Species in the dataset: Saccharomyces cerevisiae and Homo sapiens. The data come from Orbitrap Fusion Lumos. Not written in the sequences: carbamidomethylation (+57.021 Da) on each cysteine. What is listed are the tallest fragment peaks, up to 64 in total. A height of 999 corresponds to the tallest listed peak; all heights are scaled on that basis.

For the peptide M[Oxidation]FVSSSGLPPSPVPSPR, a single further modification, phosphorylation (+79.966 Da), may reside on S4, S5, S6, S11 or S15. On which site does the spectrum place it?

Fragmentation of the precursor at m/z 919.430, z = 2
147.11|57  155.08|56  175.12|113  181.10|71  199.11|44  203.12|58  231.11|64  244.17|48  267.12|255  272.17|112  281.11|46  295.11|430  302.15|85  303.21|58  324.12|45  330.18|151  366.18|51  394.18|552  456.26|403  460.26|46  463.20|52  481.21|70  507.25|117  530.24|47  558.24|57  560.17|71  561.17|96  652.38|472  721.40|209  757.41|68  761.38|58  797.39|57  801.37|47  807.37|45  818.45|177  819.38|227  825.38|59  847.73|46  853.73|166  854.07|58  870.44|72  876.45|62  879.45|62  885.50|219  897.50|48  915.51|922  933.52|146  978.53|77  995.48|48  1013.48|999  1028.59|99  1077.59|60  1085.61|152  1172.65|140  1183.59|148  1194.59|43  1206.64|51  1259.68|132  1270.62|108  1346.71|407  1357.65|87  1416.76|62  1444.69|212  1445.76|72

S11 is the site: M[Oxidation]FVSSSGLPPS[Phospho]PVPSPR. Ion evidence (y4 at 456.26 and y6 at 652.38) fits S11, not S15. y7 at 819.38, y9 at 1013.48 and y11 at 1183.59 can be explained by S11 but not by S6. With the modification on S11 there is a fit to y7 at 819.38, y9 at 1013.48 and y11 at 1183.59; with it on S5 there is not.

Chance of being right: 0.99
Annotation: 1013.48 = y9 | 915.51 = y9-H3PO4 | 394.18 = b3 | 652.38 = y6 | 295.11 = b2 | 1346.71 = y14-H3PO4 | 456.26 = y4 | 267.12 = a2 | 819.38 = y7 | 1444.69 = y14 | 721.40 = y7-H3PO4 | 818.45 = y8-H3PO4 | 1085.61 = y11-H3PO4 | 330.18 = b3-CH4SO | 1183.59 = y11 | 1172.65 = y12-H3PO4 | 1259.68 = y13-H3PO4 | 507.25 = y9²⁺ | 175.12 = y1 | 272.17 = y2 | 1270.62 = y12 | 1028.59 = y10-H3PO4 | 1357.65 = y13 | 870.44 = parent-H3PO4²⁺ | 481.21 = b4 | 231.11 = b2-CH4SO | 825.38 = b8 | 761.38 = b8-CH4SO | 797.39 = a8 | 558.24 = internal PPS[Phospho]PV | 463.20 = b4-H2O | 366.18 = a3 | 995.48 = y9-H2O | 801.37 = y7-H2O | 807.37 = b8-H2O